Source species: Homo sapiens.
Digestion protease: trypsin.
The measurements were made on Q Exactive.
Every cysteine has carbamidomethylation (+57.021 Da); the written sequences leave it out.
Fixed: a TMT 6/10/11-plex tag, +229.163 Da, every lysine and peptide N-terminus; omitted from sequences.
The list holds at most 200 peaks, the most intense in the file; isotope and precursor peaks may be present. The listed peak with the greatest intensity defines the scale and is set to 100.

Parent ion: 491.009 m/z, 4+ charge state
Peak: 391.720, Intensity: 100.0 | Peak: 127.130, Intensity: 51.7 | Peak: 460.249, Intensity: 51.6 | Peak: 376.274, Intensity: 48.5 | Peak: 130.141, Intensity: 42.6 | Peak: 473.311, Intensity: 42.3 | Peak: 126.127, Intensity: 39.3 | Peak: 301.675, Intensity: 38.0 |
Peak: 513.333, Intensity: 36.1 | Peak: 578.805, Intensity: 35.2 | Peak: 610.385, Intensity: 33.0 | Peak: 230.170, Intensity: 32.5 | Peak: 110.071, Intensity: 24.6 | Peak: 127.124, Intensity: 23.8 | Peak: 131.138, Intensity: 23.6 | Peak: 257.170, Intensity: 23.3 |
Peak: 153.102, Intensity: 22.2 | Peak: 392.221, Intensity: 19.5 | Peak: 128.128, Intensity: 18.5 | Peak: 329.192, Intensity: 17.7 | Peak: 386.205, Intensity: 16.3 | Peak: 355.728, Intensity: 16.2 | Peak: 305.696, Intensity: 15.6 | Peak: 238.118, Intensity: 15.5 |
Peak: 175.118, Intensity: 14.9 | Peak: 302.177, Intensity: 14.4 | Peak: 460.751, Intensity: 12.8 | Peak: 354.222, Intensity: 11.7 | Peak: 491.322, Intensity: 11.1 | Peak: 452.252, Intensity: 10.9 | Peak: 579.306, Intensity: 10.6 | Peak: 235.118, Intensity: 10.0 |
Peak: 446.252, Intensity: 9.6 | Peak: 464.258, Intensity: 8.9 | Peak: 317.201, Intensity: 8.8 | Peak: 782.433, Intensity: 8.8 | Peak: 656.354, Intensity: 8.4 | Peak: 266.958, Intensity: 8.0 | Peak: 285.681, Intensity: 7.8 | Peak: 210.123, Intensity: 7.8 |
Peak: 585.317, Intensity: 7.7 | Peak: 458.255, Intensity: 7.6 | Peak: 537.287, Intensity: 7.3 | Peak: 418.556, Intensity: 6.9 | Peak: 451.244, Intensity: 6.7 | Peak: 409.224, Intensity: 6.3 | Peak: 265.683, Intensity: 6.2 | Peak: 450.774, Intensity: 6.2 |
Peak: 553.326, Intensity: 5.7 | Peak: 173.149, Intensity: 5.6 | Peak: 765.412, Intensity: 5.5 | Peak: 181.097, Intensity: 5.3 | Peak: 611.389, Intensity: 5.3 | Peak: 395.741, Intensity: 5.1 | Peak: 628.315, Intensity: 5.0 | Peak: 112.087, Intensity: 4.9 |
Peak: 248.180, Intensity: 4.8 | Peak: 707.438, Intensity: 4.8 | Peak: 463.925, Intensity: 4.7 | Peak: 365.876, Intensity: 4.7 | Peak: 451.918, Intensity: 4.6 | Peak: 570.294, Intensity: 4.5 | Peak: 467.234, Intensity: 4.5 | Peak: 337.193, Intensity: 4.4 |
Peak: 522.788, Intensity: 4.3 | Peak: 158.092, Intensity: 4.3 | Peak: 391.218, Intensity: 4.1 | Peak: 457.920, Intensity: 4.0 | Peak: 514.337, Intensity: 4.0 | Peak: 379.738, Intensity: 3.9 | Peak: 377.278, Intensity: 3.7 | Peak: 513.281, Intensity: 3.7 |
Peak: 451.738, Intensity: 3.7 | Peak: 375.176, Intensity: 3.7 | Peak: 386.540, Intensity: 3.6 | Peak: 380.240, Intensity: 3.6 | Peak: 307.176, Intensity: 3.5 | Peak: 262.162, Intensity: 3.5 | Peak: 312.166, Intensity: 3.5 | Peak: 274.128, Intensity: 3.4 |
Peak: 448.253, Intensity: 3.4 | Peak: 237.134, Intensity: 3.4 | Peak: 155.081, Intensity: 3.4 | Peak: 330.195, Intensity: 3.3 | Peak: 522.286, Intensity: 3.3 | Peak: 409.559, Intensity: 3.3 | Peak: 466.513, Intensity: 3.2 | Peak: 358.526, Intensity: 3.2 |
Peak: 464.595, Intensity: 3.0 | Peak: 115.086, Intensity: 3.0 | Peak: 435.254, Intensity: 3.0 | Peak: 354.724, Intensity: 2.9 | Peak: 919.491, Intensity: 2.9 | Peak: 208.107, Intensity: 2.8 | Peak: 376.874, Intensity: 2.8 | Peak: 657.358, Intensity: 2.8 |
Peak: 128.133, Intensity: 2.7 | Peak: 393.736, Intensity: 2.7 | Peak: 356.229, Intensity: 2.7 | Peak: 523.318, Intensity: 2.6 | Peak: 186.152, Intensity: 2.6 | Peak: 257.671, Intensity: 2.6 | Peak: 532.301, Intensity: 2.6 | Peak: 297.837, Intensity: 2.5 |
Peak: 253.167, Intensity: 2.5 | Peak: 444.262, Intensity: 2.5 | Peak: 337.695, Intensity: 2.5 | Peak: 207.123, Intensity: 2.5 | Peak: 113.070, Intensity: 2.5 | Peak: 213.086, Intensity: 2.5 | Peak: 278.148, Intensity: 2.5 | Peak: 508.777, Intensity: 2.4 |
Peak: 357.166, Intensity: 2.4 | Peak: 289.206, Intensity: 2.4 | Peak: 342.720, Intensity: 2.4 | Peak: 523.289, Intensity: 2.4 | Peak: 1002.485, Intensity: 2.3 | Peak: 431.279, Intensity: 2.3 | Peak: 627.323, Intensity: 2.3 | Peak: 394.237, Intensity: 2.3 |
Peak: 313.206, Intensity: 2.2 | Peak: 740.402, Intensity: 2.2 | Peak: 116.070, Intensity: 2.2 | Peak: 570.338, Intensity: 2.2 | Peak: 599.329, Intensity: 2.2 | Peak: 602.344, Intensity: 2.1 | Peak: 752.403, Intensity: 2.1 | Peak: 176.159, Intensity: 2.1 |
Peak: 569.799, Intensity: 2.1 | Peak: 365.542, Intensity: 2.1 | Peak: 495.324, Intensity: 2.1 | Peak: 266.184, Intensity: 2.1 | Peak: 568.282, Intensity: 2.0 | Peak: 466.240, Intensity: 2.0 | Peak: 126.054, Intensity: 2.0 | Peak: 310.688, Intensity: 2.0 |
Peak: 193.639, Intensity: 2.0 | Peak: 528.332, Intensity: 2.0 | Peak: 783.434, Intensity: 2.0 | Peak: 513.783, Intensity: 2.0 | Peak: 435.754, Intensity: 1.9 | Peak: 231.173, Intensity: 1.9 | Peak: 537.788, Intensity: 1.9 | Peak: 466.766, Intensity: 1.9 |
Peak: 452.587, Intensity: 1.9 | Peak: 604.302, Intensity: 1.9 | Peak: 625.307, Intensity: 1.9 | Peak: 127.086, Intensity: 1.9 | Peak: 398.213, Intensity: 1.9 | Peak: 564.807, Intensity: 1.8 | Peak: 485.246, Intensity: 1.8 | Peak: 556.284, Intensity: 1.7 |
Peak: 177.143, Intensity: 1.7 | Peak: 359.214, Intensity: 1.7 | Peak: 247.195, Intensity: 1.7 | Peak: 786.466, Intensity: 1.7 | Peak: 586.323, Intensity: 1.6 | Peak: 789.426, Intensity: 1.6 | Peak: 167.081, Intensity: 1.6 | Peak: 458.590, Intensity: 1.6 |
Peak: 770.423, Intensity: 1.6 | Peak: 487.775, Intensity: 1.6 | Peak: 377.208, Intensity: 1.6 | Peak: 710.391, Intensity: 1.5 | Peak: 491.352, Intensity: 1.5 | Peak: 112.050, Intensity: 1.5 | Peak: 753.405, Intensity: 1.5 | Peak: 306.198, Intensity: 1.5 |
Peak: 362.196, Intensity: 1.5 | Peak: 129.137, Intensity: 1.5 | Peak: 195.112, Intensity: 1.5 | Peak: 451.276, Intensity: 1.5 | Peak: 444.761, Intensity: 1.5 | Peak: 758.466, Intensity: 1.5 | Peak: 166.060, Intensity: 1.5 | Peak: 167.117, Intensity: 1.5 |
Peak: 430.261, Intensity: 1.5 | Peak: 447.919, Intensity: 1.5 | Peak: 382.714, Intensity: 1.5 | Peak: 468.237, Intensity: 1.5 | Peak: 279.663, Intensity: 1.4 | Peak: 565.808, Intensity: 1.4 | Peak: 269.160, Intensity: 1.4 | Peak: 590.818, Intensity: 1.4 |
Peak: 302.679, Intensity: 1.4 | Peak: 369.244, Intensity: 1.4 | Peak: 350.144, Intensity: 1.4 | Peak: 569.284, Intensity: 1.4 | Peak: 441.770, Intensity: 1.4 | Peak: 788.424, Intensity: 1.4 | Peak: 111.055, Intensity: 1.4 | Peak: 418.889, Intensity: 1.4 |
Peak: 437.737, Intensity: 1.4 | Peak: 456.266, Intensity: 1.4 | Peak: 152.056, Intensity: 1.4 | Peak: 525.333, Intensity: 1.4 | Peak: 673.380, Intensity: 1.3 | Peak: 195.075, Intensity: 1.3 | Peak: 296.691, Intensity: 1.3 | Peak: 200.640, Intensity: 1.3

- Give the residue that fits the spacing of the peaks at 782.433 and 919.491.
  Gap: 137.058 | Match: histidine (H) | Residue mass: 137.059

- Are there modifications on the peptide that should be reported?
  Yes, it carries phosphorylation on T9.

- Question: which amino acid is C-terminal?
  Lysine, written K.

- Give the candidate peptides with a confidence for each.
  SPRPDHPGT[+79.9663]PPHK - high

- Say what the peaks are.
  391.720 is b5++, 127.130 is reporter, 460.249 is b6++, 376.274 is y1, 130.141 is reporter, 126.127 is reporter, 513.333 is y2, 578.805 is b9-H3PO4++, 610.385 is y3, 230.170 is whole tag, 110.071 is Imm-H, 127.124 is reporter, 131.138 is reporter, 257.170 is y2++, 392.221 is b5++ isotope, 128.128 is reporter, 305.696 is y3++, 460.751 is b6++ isotope, 354.222 is y4++, 579.306 is b9-H3PO4++ isotope, 235.118 is int. HP, 317.201 is b1, 782.433 is b5, 285.681 is b3++, 537.287 is b8++, 451.244 is b6-H2O++, 553.326 is b3-NH3, 765.412 is b5-NH3, 611.389 is y3 isotope, 395.741 is y5-H3PO4++, 112.087 is Imm-R-NH3, 707.438 is y4, 514.337 is y2 isotope, 377.278 is y1 isotope, 451.738 is b6-NH3++, 155.081 is int. PG, 466.513 is prec-H3PO4++++, 358.526 is b8+++, 354.724 is y4++ isotope, 919.491 is b6, 128.133 is reporter, 257.671 is y2++ isotope, 207.123 is int. HP-CO, 213.086 is int. PD, 508.777 is b7++, 289.206 is a1, 495.324 is y2-H2O, 466.240 is int. PRPD, 783.434 is b5 isotope, 231.173 is whole tag isotope, 537.788 is b8++ isotope, 466.766 is prec-H3PO4++++ isotope, 127.086 is int. PG-CO, 306.198 is y3++ isotope, 129.137 is reporter, 195.112 is int. PP, 167.117 is int. PP-CO, 382.714 is b5-H2O++, 350.144 is int. PDH

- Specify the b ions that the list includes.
  b1, b3, b5, b6, b7 and b8.

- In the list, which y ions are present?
  y1, y2, y3 and y4.

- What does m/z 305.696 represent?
  Assignment for m/z 305.696: y3++, i.e. the last 3 residues (PHK), charge 2+.

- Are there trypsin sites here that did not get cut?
  No missed sites.